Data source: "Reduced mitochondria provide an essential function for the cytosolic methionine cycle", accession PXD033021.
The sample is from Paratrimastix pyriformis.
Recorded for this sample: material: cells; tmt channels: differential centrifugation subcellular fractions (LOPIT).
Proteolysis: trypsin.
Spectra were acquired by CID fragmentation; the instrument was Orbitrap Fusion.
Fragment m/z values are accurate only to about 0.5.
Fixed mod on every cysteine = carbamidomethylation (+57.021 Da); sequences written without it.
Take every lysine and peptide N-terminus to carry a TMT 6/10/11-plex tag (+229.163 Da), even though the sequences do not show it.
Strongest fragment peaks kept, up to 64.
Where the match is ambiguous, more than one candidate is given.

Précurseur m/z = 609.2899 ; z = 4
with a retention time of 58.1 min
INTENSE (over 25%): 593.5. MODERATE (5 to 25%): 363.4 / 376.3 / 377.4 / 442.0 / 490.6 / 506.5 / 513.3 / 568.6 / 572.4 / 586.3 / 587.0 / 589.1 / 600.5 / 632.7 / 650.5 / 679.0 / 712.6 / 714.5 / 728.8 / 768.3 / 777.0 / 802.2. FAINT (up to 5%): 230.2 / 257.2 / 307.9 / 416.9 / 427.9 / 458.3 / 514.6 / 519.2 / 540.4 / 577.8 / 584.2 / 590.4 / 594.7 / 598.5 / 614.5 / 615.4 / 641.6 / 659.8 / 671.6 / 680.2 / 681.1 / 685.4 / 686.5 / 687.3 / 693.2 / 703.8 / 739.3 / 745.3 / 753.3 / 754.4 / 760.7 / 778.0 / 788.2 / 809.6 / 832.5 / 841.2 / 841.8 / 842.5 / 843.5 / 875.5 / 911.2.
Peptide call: ECPHEECGAGVFM[Oxidation]ATHK, probability 99%
Molecular formula: C97[13C]8H162N26[15N]2O32S3
Calculated monoisotopic mass: 2433.1281 Da
Mass error: +1.0 ppm
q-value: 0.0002
Protein match: 40S ribosomal protein S27a (PAPYR_4558, A0ABQ8UM12)
Taxon: Paratrimastix pyriformis
Residues the ladder does not order: E1-C2, P3-H4, G8-A9, V11-F12
Matched peaks:
376.3,y1
377.4,b4++
442.0,b5++
506.5,b6++
513.3,y2
519.2,b2
568.6,y8++
614.5,y3
615.4,y3 M+1
632.7,y10++
679.0,b10++
685.4,y4
686.5,y4 M+1
712.6,y11++
753.3,b4
754.4,b4 M+1
777.0,y12++
802.2,b12++
875.5,b13++